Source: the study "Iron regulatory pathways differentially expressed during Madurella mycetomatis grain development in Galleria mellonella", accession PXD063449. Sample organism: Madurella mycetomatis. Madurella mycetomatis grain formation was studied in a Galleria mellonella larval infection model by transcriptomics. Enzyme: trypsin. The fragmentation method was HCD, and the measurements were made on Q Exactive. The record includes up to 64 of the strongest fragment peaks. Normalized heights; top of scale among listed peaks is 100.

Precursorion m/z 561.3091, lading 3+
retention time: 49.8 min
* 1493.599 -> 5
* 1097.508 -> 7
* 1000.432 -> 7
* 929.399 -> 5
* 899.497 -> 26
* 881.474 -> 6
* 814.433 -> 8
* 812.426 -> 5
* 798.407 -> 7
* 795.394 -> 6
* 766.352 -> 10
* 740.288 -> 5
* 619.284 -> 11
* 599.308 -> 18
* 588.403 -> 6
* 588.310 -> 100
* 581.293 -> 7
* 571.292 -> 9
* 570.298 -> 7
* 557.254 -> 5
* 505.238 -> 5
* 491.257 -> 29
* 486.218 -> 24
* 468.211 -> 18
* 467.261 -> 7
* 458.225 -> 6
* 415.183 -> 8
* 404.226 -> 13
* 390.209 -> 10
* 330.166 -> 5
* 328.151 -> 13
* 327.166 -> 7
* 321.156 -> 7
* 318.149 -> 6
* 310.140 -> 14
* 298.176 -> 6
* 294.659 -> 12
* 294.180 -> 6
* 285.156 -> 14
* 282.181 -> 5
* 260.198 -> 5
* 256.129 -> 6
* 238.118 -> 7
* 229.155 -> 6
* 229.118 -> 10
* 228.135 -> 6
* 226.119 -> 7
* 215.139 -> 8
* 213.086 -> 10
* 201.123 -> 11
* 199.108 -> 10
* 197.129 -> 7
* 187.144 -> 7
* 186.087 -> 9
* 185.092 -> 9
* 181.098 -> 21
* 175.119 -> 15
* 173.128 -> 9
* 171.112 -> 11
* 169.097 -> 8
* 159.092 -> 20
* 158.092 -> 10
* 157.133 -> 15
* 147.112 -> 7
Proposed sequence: AIPTESAIPTIPSAASR
How sure: 0.90
Modified residues: none
Calculated monoisotopic mass: 1680.9046 Da
Intensity explained: 48%
Backbone bonds with an ion: 7 of 16
From protein: Acetolactate synthase (MMYC01_209728, A0A175VPN9)
Taxon: Madurella mycetomatis
Measured neutral mass: 1680.905 Da
Stretches of unproven order: A1-P3, T4-S6, A7-I8, P9-I11, A14-S16
Identified fragments: 588.310 [y(6)]; 491.257 [y(5)]; 899.497 [y(9)]; 486.218 [int PTESA]; 599.308 [b(6)]; 175.119 [y(1)]; 157.133 [a(2)]; 310.140 [int PTE-H2O]; 404.226 [y(4)]; 328.151 [int PTE]; 294.659 [y(6)++]; 158.092 [y(1)-NH3]; 415.183 [int PTES]; 581.293 [b(6)-H2O]; 570.298 [y(6)-H2O]; 238.118 [int PSA-H2O]; 327.166 [int PSAA]; 256.129 [int PSA]; 298.176 [int IPS]; 282.181 [b(3)]